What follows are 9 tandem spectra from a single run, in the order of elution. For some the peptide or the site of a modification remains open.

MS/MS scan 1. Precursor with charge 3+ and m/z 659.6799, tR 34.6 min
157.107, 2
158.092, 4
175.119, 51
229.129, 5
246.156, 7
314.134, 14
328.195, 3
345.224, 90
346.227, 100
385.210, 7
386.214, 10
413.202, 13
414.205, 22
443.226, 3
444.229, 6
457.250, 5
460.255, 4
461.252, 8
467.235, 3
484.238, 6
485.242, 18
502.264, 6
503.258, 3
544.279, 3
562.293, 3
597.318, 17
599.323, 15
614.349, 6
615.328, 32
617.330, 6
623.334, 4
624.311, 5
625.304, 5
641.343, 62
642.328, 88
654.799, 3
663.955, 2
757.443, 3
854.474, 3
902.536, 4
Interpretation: unidentified
Measured neutral mass: 1976.018 Da

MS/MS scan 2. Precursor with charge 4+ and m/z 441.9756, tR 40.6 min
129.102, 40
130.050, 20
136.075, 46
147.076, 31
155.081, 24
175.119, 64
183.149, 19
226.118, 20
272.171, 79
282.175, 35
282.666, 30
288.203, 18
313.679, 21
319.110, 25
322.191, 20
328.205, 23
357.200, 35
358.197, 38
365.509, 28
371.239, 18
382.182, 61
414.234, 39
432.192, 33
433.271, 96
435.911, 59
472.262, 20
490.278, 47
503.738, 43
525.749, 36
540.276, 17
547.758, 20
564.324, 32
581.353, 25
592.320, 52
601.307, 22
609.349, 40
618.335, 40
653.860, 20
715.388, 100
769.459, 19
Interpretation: KGEKDIPGLTDTTVPR plus a calcium ion in place of two protons (+37.947 Da), site not determined (0.40)
Measured neutral mass: 1763.873 Da
Labelled peaks:
y1 175.119
y2 272.171
y3 371.239
y10²⁺ 547.758
b5-H2O 540.276

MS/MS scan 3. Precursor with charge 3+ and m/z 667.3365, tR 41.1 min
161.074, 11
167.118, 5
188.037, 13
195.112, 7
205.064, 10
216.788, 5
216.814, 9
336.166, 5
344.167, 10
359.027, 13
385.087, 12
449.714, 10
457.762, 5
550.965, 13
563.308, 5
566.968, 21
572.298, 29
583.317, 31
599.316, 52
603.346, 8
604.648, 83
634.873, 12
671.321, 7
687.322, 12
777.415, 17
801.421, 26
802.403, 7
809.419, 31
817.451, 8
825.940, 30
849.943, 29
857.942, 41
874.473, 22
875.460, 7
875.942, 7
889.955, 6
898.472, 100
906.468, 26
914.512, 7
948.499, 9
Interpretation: GM[+15.9949]PPPLR[+28.0313]GGPGGPGGPGGPMGR (0.10); else GMPPPLR[+28.0313]GGPGGPGGP[+15.9949]GGPMGR (0.10); else GMPPPLR[+28.0313]GGPGGPGGPGGPM[+15.9949]GR (0.10)
Measured neutral mass: 1998.988 Da
Labelled peaks for the first candidate:
y7 671.321
y7²⁺ 336.166
y18²⁺ 801.421
y19²⁺ 849.943
y19³⁺ 566.968
y20²⁺ 898.472
b2 205.064
y20-NH3²⁺ 889.955
b13-H2O²⁺ 599.316
b20-H2O²⁺ 875.942

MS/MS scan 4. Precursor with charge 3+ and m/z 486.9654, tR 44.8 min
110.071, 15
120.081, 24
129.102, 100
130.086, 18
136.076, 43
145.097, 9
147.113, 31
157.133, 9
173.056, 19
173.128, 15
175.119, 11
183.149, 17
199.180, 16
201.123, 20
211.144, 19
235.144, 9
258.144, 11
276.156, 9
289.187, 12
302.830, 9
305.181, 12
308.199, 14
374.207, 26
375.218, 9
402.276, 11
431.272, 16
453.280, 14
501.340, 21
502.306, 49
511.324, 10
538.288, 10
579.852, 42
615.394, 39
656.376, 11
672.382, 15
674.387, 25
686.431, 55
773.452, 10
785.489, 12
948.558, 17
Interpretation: ATKPLYVALAQRK (0.99)
Calculated mass: 1457.8718 Da; Precursor error: +1.7 ppm; Share of listed intensity explained: 67%; Measured neutral mass: 1457.874 Da
Labelled peaks:
y1 147.113
y3 431.272
y4 502.306
y5 615.394
y5²⁺ 308.199
y6 686.431
y7 785.489
y8 948.558
y10²⁺ 579.852
b5 511.324
b6 674.387
b7 773.452
y1-H2O 129.102
y1-NH3 130.086
b6-H2O 656.376
a2 145.097
int PL-CO 183.149
int PL 211.144
int PLY 374.207
immonium Y 136.076

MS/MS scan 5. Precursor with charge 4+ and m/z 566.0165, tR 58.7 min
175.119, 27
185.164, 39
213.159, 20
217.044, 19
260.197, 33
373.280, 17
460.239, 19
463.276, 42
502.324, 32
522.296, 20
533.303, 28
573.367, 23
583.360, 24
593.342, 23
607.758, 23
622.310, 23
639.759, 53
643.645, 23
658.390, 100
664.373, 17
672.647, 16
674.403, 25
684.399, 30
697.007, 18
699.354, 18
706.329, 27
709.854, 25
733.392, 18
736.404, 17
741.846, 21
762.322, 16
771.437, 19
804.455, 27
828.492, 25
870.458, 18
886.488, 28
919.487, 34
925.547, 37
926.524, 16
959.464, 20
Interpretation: GSTSPDLLM[+15.9949]HQGPPDTAEIIK plus a calcium ion in place of two protons (+37.947 Da), site not determined (0.75); else GSTSP[+15.9949]DLLMHQGPPDTAEIIK with a calcium ion in place of two protons (+37.947 Da) (unlocalised) (0.05); else GSTSPDLLMH[+15.9949]QGPPDTAEIIK with a calcium ion in place of two protons (+37.947 Da) (unlocalised) (0.05)
Measured neutral mass: 2260.037 Da
Labelled peaks for the first candidate:
y2 260.197
y3 373.280
y4 502.324
y5 573.367
y6 674.403
y8 886.488
y17³⁺ 643.645
y18³⁺ 672.647
y19³⁺ 706.329
b12²⁺ 639.759
y7-H2O 771.437

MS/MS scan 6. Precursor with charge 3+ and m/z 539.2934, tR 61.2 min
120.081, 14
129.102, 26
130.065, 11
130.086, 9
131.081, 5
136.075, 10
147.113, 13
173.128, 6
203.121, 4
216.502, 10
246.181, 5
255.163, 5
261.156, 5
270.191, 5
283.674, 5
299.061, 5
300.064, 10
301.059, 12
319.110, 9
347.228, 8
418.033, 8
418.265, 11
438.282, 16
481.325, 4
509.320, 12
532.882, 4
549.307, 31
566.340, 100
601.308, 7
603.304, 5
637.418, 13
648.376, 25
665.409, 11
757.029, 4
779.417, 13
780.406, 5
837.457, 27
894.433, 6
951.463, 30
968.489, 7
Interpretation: RLPAAGVGDMVMATVK (0.99)
Calculated mass: 1614.8586 Da; Precursor error: -0.1 ppm; Share of listed intensity explained: 74%; Measured neutral mass: 1614.858 Da
Labelled peaks:
y1 147.113
y2 246.181
y3 347.228
y4 418.265
y5 549.307
y6 648.376
y7 779.417
y8 894.433
y9 951.463
b2 270.191
b4 438.282
b5 509.320
b5²⁺ 255.163
b6 566.340
b6²⁺ 283.674
b7 665.409
b9 837.457
b10 968.489
y1-H2O 129.102
y1-NH3 130.086
a5 481.325
a7 637.418

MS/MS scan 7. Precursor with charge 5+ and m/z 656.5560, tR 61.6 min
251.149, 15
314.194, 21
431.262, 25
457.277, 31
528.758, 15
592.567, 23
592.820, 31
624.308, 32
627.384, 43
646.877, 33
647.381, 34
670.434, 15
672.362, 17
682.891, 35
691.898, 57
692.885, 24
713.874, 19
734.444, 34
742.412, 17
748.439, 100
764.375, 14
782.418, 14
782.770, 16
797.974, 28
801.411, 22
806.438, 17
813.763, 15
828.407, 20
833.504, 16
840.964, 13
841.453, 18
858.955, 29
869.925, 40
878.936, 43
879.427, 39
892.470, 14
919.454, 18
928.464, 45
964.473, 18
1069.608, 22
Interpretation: INRVTNRNITLSLVANPSHLEAVDPVVQGK with an aluminium ion in place of three protons (+23.958 Da); the site is not settled (0.40)
Measured neutral mass: 3277.744 Da
Labelled peaks:
y4 431.262
y6 627.384
y6²⁺ 314.194
y7 742.412
b12²⁺ 691.898
b13²⁺ 748.439
b14²⁺ 797.974
b12-H2O²⁺ 682.891

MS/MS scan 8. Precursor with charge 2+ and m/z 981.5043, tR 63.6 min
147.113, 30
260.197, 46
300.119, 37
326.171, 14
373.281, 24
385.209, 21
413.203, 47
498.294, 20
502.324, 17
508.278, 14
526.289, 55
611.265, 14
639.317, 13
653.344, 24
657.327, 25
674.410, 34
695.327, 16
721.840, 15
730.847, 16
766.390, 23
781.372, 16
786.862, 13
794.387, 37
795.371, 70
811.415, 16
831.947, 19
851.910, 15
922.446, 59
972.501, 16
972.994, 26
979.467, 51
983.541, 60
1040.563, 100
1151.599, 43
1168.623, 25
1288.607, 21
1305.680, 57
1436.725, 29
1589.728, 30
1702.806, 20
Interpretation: SPDLLMHQGPPDTAEIIK (0.99)
Calculated mass: 1960.9928 Da; Precursor error: +0.6 ppm; Share of listed intensity explained: 96%; Measured neutral mass: 1960.994 Da
Labelled peaks:
y1 147.113
y2 260.197
y3 373.281
y4 502.324
y6 674.410
y9 983.541
y10 1040.563
y11 1168.623
y12 1305.680
y12²⁺ 653.344
y13 1436.725
y15²⁺ 831.947
b3 300.119
b4 413.203
b5 526.289
b6 657.327
b7 794.387
b8 922.446
b9 979.467
b12 1288.607
b13²⁺ 695.327
b14²⁺ 730.847
b15 1589.728
b15²⁺ 795.371
b16 1702.806
b16²⁺ 851.910
y11-NH3 1151.599
b5-H2O 508.278
b6-H2O 639.317
b14-H2O²⁺ 721.840
a4 385.209
a5 498.294
a7 766.390
parent-H2O²⁺ 972.501
parent-NH3²⁺ 972.994
int PDL 326.171
int PPDTAE 611.265

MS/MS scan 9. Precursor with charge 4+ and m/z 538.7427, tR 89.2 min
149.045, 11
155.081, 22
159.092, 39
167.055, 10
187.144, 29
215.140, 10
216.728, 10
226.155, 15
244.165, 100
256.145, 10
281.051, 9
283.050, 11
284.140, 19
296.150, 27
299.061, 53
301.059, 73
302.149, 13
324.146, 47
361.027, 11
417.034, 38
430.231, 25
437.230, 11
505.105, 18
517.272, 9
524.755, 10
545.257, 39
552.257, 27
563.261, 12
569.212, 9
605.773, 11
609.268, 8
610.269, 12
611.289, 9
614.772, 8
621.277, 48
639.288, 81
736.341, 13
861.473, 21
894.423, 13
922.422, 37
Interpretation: HWLDSPWPGFFNVDGEPK, carrying an aluminium ion in place of three protons (+23.958 Da) at an undetermined site (0.90)
Measured neutral mass: 2150.942 Da
Labelled peaks:
y2 244.165
y4 430.231
y5 569.212
b2 324.146
b3 437.230
b4 552.257
b5 639.288
b6 736.341
b7 922.422
y2-H2O 226.155
b5-H2O 621.277
a2 296.150
a5 611.289
a7 894.423
int PG 155.081
int PW-CO 256.145
int PW 284.140
int PGF 302.149
int PGFFN 563.261
immonium W 159.092

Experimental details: In terms of species, the sample is from Mus musculus. Recorded for this sample: strain: NRAS-mutated mouse melanoma cells; material: cultured melanoma cells; medium: HAM F-12 with 10% fetal bovine serum; extract: anti-ARAF immunoprecipitation, on-bead tryptic digest. Cleaved with trypsin. Instrument: Q Exactive HF-X, HCD.